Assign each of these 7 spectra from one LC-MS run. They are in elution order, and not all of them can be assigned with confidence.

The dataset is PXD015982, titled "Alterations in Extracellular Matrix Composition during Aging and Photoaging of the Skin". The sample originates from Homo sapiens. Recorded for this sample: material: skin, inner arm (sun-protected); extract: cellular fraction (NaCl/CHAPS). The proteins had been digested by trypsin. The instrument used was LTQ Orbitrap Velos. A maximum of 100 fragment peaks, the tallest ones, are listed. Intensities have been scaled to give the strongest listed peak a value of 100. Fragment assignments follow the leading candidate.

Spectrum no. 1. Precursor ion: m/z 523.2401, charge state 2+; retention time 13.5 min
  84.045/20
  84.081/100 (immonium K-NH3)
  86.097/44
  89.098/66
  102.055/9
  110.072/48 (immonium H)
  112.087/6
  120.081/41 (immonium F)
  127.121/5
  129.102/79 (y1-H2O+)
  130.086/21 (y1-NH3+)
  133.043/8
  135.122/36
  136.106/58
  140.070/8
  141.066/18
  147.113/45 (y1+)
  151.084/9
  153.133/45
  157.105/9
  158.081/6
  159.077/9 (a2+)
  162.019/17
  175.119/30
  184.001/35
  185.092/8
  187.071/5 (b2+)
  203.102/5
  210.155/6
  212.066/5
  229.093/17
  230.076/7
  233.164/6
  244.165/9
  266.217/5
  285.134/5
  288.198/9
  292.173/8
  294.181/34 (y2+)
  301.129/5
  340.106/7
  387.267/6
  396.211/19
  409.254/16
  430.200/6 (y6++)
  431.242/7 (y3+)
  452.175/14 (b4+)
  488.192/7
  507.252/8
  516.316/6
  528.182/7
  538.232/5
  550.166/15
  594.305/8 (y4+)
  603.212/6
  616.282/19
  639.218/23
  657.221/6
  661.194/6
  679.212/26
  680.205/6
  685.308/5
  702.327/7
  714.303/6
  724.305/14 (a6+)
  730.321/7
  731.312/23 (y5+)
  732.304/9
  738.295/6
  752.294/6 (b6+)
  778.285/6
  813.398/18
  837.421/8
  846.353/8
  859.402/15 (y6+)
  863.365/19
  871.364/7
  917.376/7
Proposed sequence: ADKDYHFK + a sodium ion in place of a proton (+21.982 Da) (site open) - 0.90
Protein's organism: Homo sapiens

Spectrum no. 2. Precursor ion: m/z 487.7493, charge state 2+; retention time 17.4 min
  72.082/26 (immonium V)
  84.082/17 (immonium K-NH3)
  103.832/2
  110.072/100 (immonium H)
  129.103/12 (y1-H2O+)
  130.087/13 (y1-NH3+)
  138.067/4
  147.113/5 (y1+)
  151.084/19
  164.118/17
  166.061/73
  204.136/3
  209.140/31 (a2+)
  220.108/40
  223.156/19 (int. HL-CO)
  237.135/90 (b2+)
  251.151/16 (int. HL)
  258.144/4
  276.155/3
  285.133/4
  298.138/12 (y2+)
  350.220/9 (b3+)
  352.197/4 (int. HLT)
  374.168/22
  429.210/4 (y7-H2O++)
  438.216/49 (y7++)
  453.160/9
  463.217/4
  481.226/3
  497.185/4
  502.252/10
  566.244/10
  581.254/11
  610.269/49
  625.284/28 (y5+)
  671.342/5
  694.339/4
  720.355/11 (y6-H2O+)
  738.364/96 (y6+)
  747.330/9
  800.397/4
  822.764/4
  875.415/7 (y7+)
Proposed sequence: VHLTPEEK + a sodium ion in place of a proton (+21.982 Da) (site open) - 0.90

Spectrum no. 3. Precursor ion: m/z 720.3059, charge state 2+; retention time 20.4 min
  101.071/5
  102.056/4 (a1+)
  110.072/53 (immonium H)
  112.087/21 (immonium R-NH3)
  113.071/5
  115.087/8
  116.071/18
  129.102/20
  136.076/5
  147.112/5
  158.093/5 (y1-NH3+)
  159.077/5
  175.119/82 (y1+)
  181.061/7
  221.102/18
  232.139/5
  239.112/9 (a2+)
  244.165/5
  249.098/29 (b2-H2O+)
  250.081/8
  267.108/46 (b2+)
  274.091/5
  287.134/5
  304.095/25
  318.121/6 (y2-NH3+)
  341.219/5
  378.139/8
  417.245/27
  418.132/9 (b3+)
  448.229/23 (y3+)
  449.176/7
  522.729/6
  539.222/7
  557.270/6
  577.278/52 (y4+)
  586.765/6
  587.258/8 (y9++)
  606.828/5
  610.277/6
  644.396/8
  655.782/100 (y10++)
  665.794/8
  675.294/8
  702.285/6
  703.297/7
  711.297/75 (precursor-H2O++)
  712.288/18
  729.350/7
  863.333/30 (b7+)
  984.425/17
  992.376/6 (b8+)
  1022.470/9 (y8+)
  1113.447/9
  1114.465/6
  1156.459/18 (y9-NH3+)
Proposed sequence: EHEAMKDELC(+57.02)R with a sodium ion in place of a proton (+21.982 Da); the site is not settled - 0.90
Protein's organism: Homo sapiens

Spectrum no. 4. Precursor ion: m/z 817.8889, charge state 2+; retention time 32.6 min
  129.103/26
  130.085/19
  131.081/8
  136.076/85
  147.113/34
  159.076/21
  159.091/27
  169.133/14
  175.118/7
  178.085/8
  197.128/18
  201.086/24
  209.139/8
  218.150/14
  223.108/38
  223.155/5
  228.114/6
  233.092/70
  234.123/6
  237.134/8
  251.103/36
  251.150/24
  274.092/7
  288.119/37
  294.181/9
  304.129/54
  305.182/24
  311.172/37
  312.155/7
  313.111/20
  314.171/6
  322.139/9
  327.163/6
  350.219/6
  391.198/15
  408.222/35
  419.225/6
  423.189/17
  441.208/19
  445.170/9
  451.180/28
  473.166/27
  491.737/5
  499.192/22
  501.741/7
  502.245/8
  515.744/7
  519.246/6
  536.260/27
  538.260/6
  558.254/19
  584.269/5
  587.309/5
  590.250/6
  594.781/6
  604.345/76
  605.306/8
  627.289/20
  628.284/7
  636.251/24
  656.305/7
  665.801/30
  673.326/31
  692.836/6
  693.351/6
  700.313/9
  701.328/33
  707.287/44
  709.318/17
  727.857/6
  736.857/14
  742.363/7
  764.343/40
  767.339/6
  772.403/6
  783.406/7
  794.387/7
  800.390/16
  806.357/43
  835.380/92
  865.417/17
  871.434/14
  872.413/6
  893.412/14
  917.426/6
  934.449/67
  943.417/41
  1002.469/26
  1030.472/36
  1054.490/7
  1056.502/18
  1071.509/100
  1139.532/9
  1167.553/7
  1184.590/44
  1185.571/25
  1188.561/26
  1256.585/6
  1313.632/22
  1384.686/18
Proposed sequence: no peptide assigned

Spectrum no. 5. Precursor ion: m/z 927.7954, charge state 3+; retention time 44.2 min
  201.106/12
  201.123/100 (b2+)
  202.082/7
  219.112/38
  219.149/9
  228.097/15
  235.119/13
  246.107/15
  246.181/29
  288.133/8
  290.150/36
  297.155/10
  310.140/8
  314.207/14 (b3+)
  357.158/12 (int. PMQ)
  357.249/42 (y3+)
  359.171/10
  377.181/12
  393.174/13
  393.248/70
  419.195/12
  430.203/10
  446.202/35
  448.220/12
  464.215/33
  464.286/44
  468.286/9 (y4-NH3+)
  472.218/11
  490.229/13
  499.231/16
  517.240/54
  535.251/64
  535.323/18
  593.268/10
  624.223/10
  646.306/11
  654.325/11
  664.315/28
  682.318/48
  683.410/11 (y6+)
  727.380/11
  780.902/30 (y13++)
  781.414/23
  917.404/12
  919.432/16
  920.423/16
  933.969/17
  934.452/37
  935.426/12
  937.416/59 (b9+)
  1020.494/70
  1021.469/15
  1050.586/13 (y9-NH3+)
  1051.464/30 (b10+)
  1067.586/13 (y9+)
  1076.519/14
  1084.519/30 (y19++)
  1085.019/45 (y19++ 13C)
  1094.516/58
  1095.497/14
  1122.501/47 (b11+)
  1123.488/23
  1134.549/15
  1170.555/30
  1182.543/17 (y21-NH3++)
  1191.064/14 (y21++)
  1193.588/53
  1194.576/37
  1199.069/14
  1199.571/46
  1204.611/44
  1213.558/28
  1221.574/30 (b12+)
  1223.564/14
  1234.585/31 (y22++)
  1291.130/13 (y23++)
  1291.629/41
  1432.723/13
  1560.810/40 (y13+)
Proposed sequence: SLLSNVEGDNAVPMQHNNRPTQPLK with a sodium ion in place of a proton (+21.982 Da); the site is not settled - 0.40

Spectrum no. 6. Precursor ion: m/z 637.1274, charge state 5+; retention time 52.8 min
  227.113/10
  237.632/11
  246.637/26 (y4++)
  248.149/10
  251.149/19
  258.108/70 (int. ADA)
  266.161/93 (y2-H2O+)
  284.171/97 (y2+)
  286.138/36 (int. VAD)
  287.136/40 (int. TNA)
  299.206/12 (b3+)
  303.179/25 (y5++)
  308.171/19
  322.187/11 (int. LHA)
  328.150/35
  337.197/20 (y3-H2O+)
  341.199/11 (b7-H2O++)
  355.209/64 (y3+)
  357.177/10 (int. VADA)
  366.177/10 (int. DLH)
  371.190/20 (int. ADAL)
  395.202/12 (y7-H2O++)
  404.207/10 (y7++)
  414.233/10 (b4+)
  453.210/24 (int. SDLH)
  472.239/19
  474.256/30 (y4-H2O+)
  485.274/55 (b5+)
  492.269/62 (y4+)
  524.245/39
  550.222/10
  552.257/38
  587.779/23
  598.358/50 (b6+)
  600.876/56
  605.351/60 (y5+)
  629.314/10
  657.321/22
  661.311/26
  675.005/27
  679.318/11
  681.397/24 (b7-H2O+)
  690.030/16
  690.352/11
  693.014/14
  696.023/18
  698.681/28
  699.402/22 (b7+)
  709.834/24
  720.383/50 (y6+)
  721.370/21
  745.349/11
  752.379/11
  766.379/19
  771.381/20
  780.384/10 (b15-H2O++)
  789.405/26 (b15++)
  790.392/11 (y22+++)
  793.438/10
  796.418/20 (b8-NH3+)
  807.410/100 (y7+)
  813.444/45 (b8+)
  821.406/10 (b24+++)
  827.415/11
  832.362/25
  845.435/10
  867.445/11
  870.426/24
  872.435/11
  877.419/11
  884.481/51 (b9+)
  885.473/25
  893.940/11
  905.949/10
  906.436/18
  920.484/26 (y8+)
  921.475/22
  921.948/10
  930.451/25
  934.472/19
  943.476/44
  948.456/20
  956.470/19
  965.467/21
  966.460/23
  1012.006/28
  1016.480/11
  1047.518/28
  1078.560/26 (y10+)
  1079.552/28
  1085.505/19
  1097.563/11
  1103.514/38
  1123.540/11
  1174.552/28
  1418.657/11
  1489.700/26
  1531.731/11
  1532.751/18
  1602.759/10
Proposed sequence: KVADALTNAVAH(+57.02)VDDMPNALSALSDLHAHK - 0.55

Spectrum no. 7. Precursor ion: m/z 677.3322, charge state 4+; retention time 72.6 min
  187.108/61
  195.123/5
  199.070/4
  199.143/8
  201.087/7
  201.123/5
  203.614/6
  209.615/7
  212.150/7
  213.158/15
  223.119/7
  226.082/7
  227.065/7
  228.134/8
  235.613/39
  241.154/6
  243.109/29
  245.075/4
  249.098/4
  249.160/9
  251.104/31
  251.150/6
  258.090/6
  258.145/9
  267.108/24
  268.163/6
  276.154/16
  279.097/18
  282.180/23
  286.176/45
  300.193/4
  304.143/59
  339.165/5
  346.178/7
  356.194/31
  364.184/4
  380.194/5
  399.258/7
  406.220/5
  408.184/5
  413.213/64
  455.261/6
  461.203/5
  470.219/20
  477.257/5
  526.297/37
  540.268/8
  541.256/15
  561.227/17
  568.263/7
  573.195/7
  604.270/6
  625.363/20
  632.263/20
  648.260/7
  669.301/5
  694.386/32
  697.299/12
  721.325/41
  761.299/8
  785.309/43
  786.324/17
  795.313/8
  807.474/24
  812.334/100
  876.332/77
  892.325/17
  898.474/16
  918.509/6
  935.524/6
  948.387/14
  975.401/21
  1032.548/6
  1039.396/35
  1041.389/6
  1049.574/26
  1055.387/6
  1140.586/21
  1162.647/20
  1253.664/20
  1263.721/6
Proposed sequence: unknown